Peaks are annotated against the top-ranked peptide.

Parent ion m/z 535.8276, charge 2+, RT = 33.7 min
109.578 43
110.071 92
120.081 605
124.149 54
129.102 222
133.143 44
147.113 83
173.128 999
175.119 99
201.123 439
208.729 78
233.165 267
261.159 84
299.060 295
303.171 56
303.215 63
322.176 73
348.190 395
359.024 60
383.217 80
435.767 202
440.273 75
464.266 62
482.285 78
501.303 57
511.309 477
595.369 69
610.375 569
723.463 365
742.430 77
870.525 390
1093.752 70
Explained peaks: 147.113 -> y1 +K | 303.215 -> y2 +R | 440.273 -> y3 +H | 511.309 -> y4 +A | 610.375 -> y5 +V | 723.463 -> y6 +L | 870.525 -> y7 +F | 435.767 -> y7^2+ | 201.123 -> b2 +SI | 348.190 -> b3 +F | 129.102 -> y1-H2O | 173.128 -> a2 | 233.165 -> internal IF-CO | 261.159 -> internal IF | 110.071 -> H immonium | 120.081 -> F immonium
Sequences that fit:
- SIFLVAHRK, probability 99%
Mods: none | Elemental formula: C50H83N15O11 | Theoretical neutral mass: 1069.6396 Da | Error: +0.9 ppm | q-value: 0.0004 | Source protein: Signal peptidase complex subunit 2 (SPCS2, Q15005) | Protein positions: 138-146 | Observed mass: 1069.641 Da

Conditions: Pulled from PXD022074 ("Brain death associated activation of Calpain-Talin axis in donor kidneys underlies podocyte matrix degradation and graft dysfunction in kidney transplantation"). The biological material was derived from Homo sapiens. Digestion enzyme: trypsin. Note that the instrument was Q Exactive HF.